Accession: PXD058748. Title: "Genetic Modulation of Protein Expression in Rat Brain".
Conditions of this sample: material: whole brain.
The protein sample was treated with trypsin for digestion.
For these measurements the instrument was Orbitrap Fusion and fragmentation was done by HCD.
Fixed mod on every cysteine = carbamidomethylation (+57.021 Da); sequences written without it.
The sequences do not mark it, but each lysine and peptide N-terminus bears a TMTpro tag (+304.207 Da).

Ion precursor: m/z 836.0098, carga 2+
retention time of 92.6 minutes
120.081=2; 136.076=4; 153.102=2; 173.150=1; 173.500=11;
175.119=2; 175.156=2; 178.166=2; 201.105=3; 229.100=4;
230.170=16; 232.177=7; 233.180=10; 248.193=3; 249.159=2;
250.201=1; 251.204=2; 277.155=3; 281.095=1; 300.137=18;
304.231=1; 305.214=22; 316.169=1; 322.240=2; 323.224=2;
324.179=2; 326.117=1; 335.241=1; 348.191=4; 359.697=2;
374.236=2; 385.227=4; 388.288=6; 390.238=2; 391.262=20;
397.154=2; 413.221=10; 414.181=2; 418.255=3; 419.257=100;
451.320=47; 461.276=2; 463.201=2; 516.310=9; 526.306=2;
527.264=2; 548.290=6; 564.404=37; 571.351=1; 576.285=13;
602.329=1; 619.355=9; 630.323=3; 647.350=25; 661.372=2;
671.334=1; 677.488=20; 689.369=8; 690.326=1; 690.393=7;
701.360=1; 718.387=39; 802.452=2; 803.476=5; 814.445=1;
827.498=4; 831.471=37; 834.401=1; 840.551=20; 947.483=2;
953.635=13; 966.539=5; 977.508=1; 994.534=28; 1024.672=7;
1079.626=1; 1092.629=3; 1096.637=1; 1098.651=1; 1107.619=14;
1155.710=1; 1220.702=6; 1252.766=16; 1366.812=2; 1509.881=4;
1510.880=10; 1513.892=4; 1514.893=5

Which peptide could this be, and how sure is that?
1. NPMALYILK	99%

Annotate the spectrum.
- b(1), 419.257
- y(1), 451.320
- b(4), 718.387
- y(2), 564.404
- b(5), 831.471
- b(6), 994.534
- b(3), 647.350
- cleaved tag, 305.214
- y(3), 677.488
- a(1), 391.262
- y(4), 840.551
- PMA internal, 300.137
- y(8), 1252.766
- b(7), 1107.619
- y(5), 953.635
- PMALY internal, 576.285
- PMAL internal, 413.221
- b(2), 516.310
- a(3), 619.355
- PMALYI internal, 689.369
- y(6), 1024.672
- a(4), 690.393
- b(8), 1220.702
- a(6), 966.539
- a(5), 803.476
- precursor-NH3²⁺, 827.498
- PM internal, 229.100
- ALY internal, 348.191
- immonium Y, 136.076
- PM-CO internal, 201.105
- LY internal, 277.155
- b(3)-NH3, 630.323
- LY-CO internal, 249.159
- ALYI internal, 461.276
- LYI internal, 390.238
- b(6)-NH3, 977.508
- a(7), 1079.626
- b(5)-NH3, 814.445
- b(4)-NH3, 701.360
- y(7), 1155.710
- MAL internal, 316.169

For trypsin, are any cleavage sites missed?
No, none.